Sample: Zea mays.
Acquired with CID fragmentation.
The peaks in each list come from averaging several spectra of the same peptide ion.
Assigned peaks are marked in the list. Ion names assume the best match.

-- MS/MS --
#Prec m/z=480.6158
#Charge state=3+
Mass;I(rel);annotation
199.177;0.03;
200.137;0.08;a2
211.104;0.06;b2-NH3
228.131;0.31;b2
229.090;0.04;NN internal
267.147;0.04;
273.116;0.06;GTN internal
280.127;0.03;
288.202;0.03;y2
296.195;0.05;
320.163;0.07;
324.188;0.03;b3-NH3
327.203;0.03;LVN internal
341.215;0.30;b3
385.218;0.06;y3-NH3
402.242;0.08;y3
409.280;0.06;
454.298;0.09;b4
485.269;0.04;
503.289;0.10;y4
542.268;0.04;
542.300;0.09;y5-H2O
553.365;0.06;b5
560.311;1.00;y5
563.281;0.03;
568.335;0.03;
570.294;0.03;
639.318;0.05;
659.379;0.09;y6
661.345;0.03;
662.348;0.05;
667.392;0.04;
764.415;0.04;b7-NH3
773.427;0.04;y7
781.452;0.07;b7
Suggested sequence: LNILVNNVGTNIR (confident)
Modified residues: none
Formula: C62H110N20O19
Theoretical neutral mass: 1438.8256 Da
Intensity explained: 82%
Order not fixed by the main ion series: L1-N2, I12-R13